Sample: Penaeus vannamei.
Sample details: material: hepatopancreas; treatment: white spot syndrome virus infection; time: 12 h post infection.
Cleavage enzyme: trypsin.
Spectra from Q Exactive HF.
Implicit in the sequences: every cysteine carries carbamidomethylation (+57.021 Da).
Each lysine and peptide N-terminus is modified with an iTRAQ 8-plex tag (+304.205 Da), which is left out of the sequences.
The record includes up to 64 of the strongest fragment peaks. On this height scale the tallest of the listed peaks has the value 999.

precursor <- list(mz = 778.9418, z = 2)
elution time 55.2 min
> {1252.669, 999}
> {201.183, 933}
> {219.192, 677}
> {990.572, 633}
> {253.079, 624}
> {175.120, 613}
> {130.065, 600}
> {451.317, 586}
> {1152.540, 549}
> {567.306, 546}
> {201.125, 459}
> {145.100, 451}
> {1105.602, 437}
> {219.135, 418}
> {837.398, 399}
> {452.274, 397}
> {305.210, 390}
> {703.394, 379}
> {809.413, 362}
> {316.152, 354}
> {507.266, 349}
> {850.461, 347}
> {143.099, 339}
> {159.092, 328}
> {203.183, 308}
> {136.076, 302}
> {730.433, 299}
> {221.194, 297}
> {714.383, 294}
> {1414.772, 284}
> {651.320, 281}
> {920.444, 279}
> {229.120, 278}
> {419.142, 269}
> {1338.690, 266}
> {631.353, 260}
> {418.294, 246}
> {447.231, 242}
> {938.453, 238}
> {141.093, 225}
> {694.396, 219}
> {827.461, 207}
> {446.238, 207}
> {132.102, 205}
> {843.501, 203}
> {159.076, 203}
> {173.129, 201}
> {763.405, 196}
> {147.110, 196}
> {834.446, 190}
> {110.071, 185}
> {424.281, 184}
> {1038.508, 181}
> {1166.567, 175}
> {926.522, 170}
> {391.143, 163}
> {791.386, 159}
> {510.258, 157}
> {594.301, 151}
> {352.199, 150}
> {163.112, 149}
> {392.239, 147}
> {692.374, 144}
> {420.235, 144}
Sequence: FDFIVAIGNTR (firm)
Molecular formula: C65[13C]7H113N18[15N]O19
Theoretical neutral mass: 1555.8665 Da
Matched intensity: 22%
Bonds covered: 7 of 10
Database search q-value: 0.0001
Measured neutral mass: 1555.869 Da
Termini: one end was not made by the enzyme
Order not fixed by the main ion series: A6-I7, G8-T10
Ion assignments: 990.572 -> y9+; 175.120 -> y1+; 567.306 -> b2+; 1105.602 -> y10+; 452.274 -> b1+; 730.433 -> y7+; 714.383 -> b3+; 631.353 -> y6+; 447.231 -> y4+; 827.461 -> b4+; 843.501 -> y8+; 424.281 -> a1+; 926.522 -> b5+